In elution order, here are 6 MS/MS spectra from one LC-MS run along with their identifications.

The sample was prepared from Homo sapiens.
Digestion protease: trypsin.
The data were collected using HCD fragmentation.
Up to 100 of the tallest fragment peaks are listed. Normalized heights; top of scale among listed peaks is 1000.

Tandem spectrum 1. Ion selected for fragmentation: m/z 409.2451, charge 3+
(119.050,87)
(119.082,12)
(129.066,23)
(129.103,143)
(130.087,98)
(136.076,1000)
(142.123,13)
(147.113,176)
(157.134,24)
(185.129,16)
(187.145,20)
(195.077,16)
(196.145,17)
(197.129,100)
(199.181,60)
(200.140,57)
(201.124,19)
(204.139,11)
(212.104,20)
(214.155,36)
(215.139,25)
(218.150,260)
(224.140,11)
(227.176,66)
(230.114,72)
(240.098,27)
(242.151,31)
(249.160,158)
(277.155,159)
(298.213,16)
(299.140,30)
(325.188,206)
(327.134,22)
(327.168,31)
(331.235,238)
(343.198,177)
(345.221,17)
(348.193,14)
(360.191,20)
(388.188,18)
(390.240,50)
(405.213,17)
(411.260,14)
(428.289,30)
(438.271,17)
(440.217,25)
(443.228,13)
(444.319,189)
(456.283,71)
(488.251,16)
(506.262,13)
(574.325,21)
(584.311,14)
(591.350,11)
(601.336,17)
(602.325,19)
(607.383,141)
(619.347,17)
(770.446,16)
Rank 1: LTQLYYLLAK
Reliability: high
Error: +1.4 ppm | Bonds covered: 8 of 9
Fragment assignments: 129.103 = y1-H2O | 130.087 = y1-NH3 | 136.076 = Imm-Y | 147.113 = y1 | 157.134 = internal LA-CO | 185.129 = internal LA | 187.145 = a2 | 197.129 = b2-H2O | 199.181 = internal LL-CO | 200.140 = y2-H2O | 201.124 = y2-NH3 | 212.104 = internal TQ-H2O | 214.155 = internal QL-CO | 215.139 = b2 | 218.150 = y2 | 227.176 = internal LL | 230.114 = internal TQ | 242.151 = internal QL | 249.160 = internal LY-CO | 277.155 = internal LY | 298.213 = internal LLA | 299.140 = internal YY-CO | 325.188 = b3-H2O | 327.134 = internal YY | 331.235 = y3 | 343.198 = b3 | 390.240 = internal YLL | 405.213 = internal QLY | 428.289 = a4 | 438.271 = b4-H2O | 440.217 = internal LYY | 444.319 = y4 | 456.283 = b4 | 506.262 = internal TQLY | 591.350 = a5 | 601.336 = b5-H2O | 602.325 = b5-NH3 | 607.383 = y5 | 619.347 = b5 | 770.446 = y6

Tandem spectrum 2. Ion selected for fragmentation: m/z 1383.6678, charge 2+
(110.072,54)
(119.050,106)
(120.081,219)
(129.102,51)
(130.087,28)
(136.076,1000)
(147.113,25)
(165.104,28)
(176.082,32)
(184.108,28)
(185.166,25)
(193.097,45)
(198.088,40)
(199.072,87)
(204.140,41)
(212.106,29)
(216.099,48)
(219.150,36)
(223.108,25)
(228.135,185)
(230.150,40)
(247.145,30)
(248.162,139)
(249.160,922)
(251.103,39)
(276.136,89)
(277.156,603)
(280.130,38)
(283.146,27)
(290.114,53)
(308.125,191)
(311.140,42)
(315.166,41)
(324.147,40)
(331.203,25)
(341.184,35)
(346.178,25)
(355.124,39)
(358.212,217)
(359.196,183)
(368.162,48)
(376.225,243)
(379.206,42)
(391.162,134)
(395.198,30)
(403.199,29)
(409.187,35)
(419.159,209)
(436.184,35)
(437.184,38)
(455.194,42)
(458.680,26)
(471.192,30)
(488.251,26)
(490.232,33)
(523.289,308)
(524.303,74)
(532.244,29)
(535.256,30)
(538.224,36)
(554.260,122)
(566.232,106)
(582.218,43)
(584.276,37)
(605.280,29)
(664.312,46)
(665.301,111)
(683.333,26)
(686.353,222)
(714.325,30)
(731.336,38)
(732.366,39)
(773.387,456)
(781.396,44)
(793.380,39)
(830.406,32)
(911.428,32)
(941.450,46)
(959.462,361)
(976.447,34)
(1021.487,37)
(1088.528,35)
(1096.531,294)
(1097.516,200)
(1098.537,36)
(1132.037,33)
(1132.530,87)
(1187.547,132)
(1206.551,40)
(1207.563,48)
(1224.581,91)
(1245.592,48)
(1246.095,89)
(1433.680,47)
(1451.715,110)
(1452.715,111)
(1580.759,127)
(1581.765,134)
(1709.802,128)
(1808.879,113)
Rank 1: YIVQSGYFVEENLQHWSYFQTK
Reliability: high
Error: +3.1 ppm | Bonds covered: 16 of 21
Fragment assignments: 110.072 = Imm-H | 120.081 = Imm-F | 129.102 = y1-H2O | 130.087 = y1-NH3 | 136.076 = Imm-Y | 147.113 = y1 | 198.088 = internal QS-H2O | 216.099 = internal QS | 219.150 = internal FV-CO | 223.108 = internal SY-CO | 228.135 = internal VQ | 230.150 = y2-H2O | 247.145 = internal FV | 248.162 = y2 | 249.160 = a2 | 251.103 = internal SY | 276.136 = internal FQ | 277.156 = b2 | 283.146 = internal YF-CO | 290.114 = internal SGY-H2O | 308.125 = internal SGY | 311.140 = internal YF | 315.166 = internal VQS | 324.147 = internal HW | 358.212 = b3-H2O | 359.196 = y3-NH3 | 368.162 = internal GYF | 376.225 = b3 | 436.184 = internal QSGY | 437.184 = internal WSY | 455.194 = internal SGYF | 523.289 = y4 | 686.353 = y5 | 773.387 = y6 | 941.450 = b8-NH3 | 959.462 = y7 | 1088.528 = y17²⁺ | 1096.531 = y8 | 1132.037 = y18²⁺ | 1187.547 = b19-NH3²⁺ | 1207.563 = y9-NH3 | 1224.581 = y9 | 1245.592 = y20²⁺ | 1246.095 = y20²⁺ iso1 | 1451.715 = y11 | 1452.715 = y11 iso1 | 1580.759 = y12 | 1581.765 = y12 iso1 | 1709.802 = y13 | 1808.879 = y14

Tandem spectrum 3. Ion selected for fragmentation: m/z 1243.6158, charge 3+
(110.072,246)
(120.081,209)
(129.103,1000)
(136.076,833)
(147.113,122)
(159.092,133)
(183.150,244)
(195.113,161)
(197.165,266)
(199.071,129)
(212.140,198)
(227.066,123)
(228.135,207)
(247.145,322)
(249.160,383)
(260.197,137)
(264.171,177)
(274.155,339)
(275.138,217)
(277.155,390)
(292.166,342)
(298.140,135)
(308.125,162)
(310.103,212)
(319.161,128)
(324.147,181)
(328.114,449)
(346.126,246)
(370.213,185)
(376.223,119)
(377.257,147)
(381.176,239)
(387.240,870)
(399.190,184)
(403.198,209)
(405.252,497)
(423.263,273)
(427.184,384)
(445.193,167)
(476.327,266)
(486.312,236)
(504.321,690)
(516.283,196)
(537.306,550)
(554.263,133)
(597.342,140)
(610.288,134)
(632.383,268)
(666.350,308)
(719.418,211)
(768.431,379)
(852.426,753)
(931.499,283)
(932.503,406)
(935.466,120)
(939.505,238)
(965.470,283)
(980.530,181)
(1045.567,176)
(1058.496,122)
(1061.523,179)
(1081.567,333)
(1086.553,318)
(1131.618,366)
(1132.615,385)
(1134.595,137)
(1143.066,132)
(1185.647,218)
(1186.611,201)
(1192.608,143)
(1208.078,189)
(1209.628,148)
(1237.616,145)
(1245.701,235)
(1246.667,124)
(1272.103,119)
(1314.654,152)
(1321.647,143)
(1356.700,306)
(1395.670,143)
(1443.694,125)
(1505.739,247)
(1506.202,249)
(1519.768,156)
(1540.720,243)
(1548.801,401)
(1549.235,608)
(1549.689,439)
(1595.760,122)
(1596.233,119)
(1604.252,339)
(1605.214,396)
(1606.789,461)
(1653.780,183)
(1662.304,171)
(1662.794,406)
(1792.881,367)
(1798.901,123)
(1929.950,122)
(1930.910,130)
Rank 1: KYIVQSGYFVEENLQHWSYFQTKWENYLK with an M+1 precursor
Reliability: fairly high
Bonds covered: 24 of 28
Fragment assignments: 110.072 = Imm-H | 120.081 = Imm-F | 129.103 = y1-H2O | 136.076 = Imm-Y | 147.113 = y1 | 159.092 = Imm-W | 228.135 = internal VQ | 247.145 = internal FV | 249.160 = internal YI-CO | 260.197 = y2 | 264.171 = a2 | 274.155 = b2-H2O | 275.138 = b2-NH3 | 277.155 = internal YI | 292.166 = b2 | 308.125 = internal SGY | 324.147 = internal HW | 376.223 = internal YIV | 377.257 = a3 | 387.240 = b3-H2O | 405.252 = b3 | 423.263 = y3 | 476.327 = a4 | 486.312 = b4-H2O | 504.321 = b4 | 537.306 = y4 | 632.383 = b5 | 666.350 = y5 | 719.418 = b6 | 852.426 = y6 | 939.505 = b8 | 965.470 = y14²⁺ | 980.530 = y7 | 1061.523 = b17²⁺ | 1081.567 = y8 | 1086.553 = b9 | 1143.066 = y17²⁺ | 1185.647 = b10 | 1192.608 = y9-NH3 | 1209.628 = y9 | 1237.616 = p-NH3³⁺ | 1272.103 = y19²⁺ | 1314.654 = b11 | 1321.647 = y20²⁺ | 1356.700 = y10 | 1443.694 = b12 | 1519.768 = y11 | 1540.720 = b13-NH3 | 1604.252 = y25-NH3²⁺ | 1606.789 = y12 | 1653.780 = y26-NH3²⁺ | 1662.304 = y26²⁺ | 1662.794 = y26²⁺ iso1 | 1792.881 = y13 | 1798.901 = b15 | 1929.950 = y14

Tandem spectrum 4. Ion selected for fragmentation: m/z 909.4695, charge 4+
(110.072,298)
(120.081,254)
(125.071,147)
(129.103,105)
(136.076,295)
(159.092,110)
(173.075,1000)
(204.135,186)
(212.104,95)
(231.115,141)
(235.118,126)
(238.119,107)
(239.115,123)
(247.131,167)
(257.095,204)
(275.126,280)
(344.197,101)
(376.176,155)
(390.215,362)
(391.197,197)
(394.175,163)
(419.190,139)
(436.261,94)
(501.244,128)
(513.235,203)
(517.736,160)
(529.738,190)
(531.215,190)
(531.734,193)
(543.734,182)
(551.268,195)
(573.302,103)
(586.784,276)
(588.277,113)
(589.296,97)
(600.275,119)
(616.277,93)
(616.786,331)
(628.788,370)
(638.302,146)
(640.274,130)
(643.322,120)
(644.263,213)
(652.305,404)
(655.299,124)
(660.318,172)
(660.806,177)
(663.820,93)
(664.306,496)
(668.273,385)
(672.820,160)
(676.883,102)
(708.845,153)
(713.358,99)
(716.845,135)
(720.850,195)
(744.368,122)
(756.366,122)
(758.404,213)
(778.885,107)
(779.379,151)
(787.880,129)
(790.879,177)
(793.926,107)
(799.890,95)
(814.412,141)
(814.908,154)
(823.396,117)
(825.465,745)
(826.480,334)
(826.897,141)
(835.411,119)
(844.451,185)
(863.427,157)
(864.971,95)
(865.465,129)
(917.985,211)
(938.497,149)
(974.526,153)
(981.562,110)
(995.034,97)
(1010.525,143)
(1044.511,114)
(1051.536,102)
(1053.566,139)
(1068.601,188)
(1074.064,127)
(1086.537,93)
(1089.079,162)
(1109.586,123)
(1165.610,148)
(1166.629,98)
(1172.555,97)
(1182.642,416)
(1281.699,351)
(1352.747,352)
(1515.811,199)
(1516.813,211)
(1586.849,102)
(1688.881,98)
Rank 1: [+42.0106]-MTHHHPTGYLGALASALFTAYAVNSRPPLQWGK
Reliability: fairly high
Error: +5.1 ppm | Bonds covered: 15 of 32
Fragment assignments: 110.072 = Imm-H | 120.081 = Imm-F | 129.103 = y1-H2O | 136.076 = Imm-Y | 159.092 = Imm-W | 204.135 = y2 | 235.118 = internal HP | 239.115 = internal TH | 247.131 = internal HH-CO | 257.095 = b2-H2O | 275.126 = internal HH | 376.176 = internal THH | 390.215 = y3 | 391.197 = internal GYLG | 501.244 = y4-NH3 | 513.235 = internal THHH | 531.215 = b4-H2O | 543.734 = b9-H2O²⁺ | 589.296 = internal PTGYLG | 600.275 = b10-H2O²⁺ | 628.788 = b11-H2O²⁺ | 664.306 = b12-H2O²⁺ | 668.273 = b5-H2O | 676.883 = y12²⁺ | 720.850 = b13-H2O²⁺ | 756.366 = b14-H2O²⁺ | 758.404 = y13²⁺ | 793.926 = y14²⁺ | 799.890 = b15-H2O²⁺ | 825.465 = y7 | 835.411 = b16-H2O²⁺ | 844.451 = y15²⁺ | 917.985 = y16²⁺ | 974.526 = y17²⁺ | 981.562 = y8 | 1053.566 = y19²⁺ | 1068.601 = y9 | 1089.079 = y20²⁺ | 1165.610 = y10-NH3 | 1182.642 = y10 | 1281.699 = y11 | 1352.747 = y12 | 1515.811 = y13 | 1516.813 = y13 iso1 | 1586.849 = y14

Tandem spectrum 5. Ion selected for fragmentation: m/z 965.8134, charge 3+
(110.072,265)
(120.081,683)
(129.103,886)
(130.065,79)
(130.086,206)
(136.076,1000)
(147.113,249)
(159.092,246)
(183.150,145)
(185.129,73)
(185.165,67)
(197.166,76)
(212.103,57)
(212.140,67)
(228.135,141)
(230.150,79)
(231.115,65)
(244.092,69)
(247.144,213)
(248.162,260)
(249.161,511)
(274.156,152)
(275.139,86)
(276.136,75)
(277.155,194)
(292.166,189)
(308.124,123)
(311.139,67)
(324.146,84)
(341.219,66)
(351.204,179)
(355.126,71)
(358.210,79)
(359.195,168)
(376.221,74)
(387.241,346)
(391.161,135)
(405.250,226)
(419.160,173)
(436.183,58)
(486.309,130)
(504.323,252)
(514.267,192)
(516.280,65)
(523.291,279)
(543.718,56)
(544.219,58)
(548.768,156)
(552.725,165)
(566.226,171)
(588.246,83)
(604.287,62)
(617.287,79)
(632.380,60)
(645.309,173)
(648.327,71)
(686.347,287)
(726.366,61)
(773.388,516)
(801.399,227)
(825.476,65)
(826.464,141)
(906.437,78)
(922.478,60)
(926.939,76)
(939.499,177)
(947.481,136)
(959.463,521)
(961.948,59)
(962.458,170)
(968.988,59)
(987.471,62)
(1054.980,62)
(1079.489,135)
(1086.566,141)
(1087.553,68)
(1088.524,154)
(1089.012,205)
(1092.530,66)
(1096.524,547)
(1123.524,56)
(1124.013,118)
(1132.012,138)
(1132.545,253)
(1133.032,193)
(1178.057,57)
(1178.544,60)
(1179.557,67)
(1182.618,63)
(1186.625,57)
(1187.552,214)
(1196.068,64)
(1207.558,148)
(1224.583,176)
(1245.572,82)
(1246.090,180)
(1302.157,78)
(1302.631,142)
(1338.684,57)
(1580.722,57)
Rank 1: KYIVQSGYFVEENLQHWSYFQTK with an M+1 precursor
Reliability: fairly high
Bonds covered: 18 of 22
Fragment assignments: 110.072 = Imm-H | 120.081 = Imm-F | 129.103 = y1-H2O | 130.086 = y1-NH3 | 136.076 = Imm-Y | 147.113 = y1 | 159.092 = Imm-W | 228.135 = internal VQ | 230.150 = y2-H2O | 244.092 = internal EN | 247.144 = internal FV | 248.162 = y2 | 249.161 = internal YI-CO | 274.156 = b2-H2O | 275.139 = b2-NH3 | 276.136 = internal FQ | 277.155 = internal YI | 292.166 = b2 | 308.124 = internal SGY | 311.139 = internal YF | 324.146 = internal HW | 341.219 = internal IVQ | 351.204 = b6-H2O²⁺ | 358.210 = y3-H2O | 359.195 = y3-NH3 | 376.221 = y3 | 387.241 = b3-H2O | 405.250 = b3 | 436.183 = internal QSGY | 486.309 = b4-H2O | 504.323 = b4 | 523.291 = y4 | 548.768 = y8²⁺ | 604.287 = y9-NH3²⁺ | 632.380 = b5 | 686.347 = y5 | 726.366 = y11²⁺ | 773.388 = y6 | 922.478 = b8-NH3 | 939.499 = b8 | 959.463 = y7 | 1079.489 = y8-NH3 | 1086.566 = b9 | 1088.524 = y17²⁺ | 1096.524 = y8 | 1123.524 = y18-NH3²⁺ | 1132.012 = y18²⁺ | 1178.057 = b19-NH3²⁺ | 1187.552 = y19-NH3²⁺ | 1196.068 = y19²⁺ | 1207.558 = y9-NH3 | 1224.583 = y9 | 1245.572 = y20²⁺ | 1302.157 = y21²⁺ | 1580.722 = y12

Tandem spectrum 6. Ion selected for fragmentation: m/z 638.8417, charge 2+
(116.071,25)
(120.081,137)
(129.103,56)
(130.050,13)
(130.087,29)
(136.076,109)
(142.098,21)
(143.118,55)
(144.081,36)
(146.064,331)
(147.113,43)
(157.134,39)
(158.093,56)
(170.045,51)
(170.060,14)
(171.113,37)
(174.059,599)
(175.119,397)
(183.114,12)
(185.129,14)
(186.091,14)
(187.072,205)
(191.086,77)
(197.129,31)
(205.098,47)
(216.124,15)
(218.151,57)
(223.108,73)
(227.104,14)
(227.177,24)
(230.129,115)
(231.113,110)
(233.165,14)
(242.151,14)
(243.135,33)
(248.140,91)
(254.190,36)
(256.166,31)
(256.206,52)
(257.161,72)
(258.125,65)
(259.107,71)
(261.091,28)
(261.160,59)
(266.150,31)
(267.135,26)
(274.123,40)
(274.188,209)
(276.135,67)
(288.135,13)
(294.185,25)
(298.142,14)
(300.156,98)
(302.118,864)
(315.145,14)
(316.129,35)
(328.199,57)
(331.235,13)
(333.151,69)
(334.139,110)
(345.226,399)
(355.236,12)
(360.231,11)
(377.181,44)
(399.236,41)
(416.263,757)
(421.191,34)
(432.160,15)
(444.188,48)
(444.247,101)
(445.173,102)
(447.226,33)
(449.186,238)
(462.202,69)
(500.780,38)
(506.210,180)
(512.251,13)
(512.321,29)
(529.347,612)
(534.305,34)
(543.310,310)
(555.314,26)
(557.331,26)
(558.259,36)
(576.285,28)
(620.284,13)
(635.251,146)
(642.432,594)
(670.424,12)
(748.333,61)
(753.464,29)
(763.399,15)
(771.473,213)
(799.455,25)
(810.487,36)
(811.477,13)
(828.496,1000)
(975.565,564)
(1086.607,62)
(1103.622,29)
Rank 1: [+42.0106]-MQFGELLAAVR
Reliability: high
Error: +3.4 ppm | Bonds covered: 10 of 10
Fragment assignments: 120.081 = Imm-F | 143.118 = internal AV-CO | 146.064 = a1 | 157.134 = internal LA-CO | 158.093 = y1-NH3 | 171.113 = internal AV | 174.059 = b1 | 175.119 = y1 | 185.129 = internal LA | 187.072 = internal GE | 205.098 = internal FG | 227.177 = internal LL | 242.151 = internal AAV | 243.135 = internal EL | 248.140 = internal QF-CO | 256.166 = internal LAA | 257.161 = y2-NH3 | 274.123 = a2 | 274.188 = y2 | 276.135 = internal QF | 300.156 = internal GEL | 302.118 = b2 | 316.129 = internal FGE-H2O | 328.199 = y3-NH3 | 334.139 = internal FGE | 345.226 = y3 | 355.236 = internal LAAV | 399.236 = y4-NH3 | 416.263 = y4 | 421.191 = a3 | 432.160 = b3-NH3 | 447.226 = internal FGEL | 449.186 = b3 | 462.202 = internal QFGE | 506.210 = b4 | 512.321 = y5-NH3 | 529.347 = y5 | 543.310 = y10-H2O²⁺ | 635.251 = b5 | 642.432 = y6 | 748.333 = b6 | 753.464 = y7-H2O | 771.473 = y7 | 810.487 = y8-H2O | 811.477 = y8-NH3 | 828.496 = y8 | 975.565 = y9 | 1086.607 = y10-NH3 | 1103.622 = y10